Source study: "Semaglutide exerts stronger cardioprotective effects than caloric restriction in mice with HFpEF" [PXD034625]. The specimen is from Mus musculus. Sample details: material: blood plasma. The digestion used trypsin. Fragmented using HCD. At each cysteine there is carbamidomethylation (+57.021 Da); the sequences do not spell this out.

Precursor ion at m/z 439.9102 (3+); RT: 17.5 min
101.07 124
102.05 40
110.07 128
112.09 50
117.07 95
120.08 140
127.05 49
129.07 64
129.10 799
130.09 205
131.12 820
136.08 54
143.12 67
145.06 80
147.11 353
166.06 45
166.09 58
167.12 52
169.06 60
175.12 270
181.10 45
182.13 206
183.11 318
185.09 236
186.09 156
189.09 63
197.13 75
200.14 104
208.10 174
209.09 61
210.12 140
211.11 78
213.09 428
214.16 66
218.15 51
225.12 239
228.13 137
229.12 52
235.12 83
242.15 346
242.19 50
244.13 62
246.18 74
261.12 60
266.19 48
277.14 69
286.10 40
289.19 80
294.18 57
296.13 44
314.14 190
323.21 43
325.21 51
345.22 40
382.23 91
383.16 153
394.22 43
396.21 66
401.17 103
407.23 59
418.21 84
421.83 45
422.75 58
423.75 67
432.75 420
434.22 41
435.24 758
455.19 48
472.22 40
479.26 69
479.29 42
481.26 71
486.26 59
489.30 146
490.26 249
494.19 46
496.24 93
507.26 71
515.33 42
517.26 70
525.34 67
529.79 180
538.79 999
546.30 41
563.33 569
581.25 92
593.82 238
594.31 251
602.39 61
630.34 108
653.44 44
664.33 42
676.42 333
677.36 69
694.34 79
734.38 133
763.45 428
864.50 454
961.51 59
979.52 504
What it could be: {"IQPDTSIKPYR": "very strong"}
Chemical formula: C59H96N16O18
Monoisotopic mass: 1316.7089 Da
Mass error: -0.1 ppm
Explained intensity: 53%
Bond coverage: 8 of 10
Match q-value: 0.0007
Protein match: Fibrinogen beta chain (Fgb, Q8K0E8)
Protein positions: 247-257
Taxon: Mus musculus
Order not fixed by the main ion series: I1-Q2, P9-Y10
Fragment matches:
y1: 175.12
y3: 435.24
y4: 563.33
y5: 676.42
y6: 763.45
y6(2+): 382.23
y7: 864.50
y7(2+): 432.75
y8: 979.52
y8(2+): 490.26
y9(2+): 538.79
b2: 242.15
y3-NH3: 418.21
y4-NH3: 546.30
y7-H2O(2+): 423.75
y8-H2O: 961.51
y8-H2O(2+): 481.26
y9-H2O(2+): 529.79
y10-H2O(2+): 593.82
y10-NH3(2+): 594.31
b2-NH3: 225.12
a2: 214.16
internal-PD-CO: 185.09
internal-TS: 189.09
internal-PD: 213.09
internal-IK: 242.19
internal-PY: 261.12
internal-PDT-H2O: 296.13
internal-PDT: 314.14
internal-PDTS: 401.17
immonium Q: 101.07
immonium R-NH3: 112.09
immonium Y: 136.08